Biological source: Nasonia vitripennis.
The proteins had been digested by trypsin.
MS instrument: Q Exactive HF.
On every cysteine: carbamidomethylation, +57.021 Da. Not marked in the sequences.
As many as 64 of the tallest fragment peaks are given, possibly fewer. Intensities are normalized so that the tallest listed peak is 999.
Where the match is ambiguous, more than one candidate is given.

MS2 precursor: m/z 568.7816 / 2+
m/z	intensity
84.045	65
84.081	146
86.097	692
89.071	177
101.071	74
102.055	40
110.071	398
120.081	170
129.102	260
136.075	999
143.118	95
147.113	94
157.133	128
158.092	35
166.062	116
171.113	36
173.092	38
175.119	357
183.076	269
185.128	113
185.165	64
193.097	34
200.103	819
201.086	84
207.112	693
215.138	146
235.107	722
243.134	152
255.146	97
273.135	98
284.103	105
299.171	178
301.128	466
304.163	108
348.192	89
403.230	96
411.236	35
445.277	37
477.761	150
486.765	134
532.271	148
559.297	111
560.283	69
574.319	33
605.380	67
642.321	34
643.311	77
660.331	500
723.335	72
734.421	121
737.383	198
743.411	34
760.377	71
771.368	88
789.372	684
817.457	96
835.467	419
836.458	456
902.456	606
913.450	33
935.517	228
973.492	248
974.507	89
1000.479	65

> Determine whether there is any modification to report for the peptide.
No reportable modification.

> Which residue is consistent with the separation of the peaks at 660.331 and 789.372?
For a gap of 129.041, the match is glutamate (E), with residue mass 129.043.

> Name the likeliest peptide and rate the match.
  YALEQEVER (prob. 99%)

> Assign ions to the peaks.
immonium Y = 136.075; b2 = 235.107; a2 = 207.112; immonium L/I = 86.097; y6 = 789.372; y7 = 902.456; y5 = 660.331; y1 = 175.119; y8 = 973.492; internal LE = 243.134; y4 = 532.271; internal LE-CO = 215.138; internal AL-CO = 157.133; internal AL = 185.128; y2 = 304.163; y3 = 403.230; b3 = 348.192; y6-H2O = 771.368; immonium Q = 101.071; immonium E-H2O = 84.045; immonium E = 102.055; y1-NH3 = 158.092; y5-H2O = 642.321
Further peaks fit a co-eluting peptide: AQVVYENLAK (2+, m/z 567.81): y1 = 147.113; b2 = 200.103; b3 = 299.171; y4 = 445.277; y5 = 574.319; y6 = 737.383; y8 = 935.517